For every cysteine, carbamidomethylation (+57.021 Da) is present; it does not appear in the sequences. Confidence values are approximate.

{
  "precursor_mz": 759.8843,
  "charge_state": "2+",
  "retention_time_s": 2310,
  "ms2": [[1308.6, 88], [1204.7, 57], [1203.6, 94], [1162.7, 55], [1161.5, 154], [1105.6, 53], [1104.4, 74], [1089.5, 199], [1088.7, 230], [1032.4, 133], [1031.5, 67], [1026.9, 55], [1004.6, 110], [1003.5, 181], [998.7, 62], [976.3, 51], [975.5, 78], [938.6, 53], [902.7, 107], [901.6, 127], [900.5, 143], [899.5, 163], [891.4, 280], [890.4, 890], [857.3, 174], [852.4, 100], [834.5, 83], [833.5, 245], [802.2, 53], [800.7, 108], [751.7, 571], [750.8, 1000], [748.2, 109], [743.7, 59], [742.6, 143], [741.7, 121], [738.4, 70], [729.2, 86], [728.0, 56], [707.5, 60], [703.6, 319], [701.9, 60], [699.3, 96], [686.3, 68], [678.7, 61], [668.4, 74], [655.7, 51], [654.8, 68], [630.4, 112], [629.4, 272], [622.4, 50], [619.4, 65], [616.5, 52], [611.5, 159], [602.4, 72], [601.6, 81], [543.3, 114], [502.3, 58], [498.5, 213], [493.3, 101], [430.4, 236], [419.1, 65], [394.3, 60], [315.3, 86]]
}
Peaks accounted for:
y3 +CSK	394.3
y4 +V	493.3
y7 +PDQ	833.5
y8 +G	890.4
y9 +I	1003.5
y9²⁺	502.3
y10 +T	1104.4
y11 +G	1161.5
y12 +F	1308.6
y12²⁺	654.8
y13²⁺ +P	703.6
b6	629.4
b6-H2O	611.5
b7-H2O	668.4
parent-H2O²⁺	750.8
b6 iso1	630.4
y7 iso1	834.5
y8 iso1	891.4
y9 iso1	1004.6
y10 iso1	1105.6
y11 iso1	1162.7
Call: LPFGTIGPDQVCSK, 0.75; LPFGTIGPNEVCSK, 0.15
Another sequence also explains some of the peaks.

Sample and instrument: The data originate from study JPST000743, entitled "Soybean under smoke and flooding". Conditions of this sample: organism: Glycine max. The protease used was trypsin. Instrument: LTQ Orbitrap. Fragment tolerance: 0.5 m/z.